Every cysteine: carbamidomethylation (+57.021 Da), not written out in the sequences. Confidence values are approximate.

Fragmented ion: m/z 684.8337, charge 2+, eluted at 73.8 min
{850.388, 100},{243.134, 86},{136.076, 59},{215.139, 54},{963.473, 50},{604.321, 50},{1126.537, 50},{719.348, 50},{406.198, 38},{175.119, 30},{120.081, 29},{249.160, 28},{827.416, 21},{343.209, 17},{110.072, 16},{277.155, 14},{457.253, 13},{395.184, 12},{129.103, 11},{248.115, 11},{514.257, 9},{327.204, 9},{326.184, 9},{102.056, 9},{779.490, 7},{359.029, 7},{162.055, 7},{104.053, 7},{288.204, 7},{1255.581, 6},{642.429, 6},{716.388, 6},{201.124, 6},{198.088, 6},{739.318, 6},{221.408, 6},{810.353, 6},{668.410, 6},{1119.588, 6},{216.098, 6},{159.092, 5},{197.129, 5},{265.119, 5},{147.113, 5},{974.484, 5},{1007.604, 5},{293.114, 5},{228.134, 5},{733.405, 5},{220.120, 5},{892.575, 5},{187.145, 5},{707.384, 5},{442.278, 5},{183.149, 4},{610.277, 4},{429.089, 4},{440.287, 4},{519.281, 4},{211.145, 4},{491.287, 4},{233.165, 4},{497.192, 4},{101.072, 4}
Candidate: LEYLMDFNPAR
Assignment confidence: near certain
PTMs: none
Chemical formula: C62H93N15O18S
Calculated monoisotopic mass: 1367.6544 Da
Precursor mass error: -1.1 ppm
Explained intensity: 73%
Bond coverage: 9 of 10
Protein's organism: Homo sapiens
Measured neutral mass: 1367.653 Da
Annotation: {"imm(E)": 102.056, "imm(M)": 104.053, "imm(F)": 120.081, "imm(Y)": 136.076, "y1": 175.119, "a2": 215.139, "b2": 243.134, "int YL-CO": 249.160, "int EY-CO": 265.119, "int YL": 277.155, "int EY": 293.114, "y3-NH3": 326.184, "y3": 343.209, "b3": 406.198, "y4": 457.253, "a4": 491.287, "b4": 519.281, "y5": 604.321, "y6": 719.348, "y7": 850.388, "y8": 963.473, "y9": 1126.537, "y10": 1255.581}

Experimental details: Biological source: Homo sapiens. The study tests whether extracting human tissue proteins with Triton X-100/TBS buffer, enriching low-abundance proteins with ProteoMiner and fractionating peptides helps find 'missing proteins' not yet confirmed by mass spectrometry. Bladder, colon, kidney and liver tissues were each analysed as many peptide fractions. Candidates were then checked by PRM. The proteins had been digested by trypsin. MS/MS fragmentation: HCD.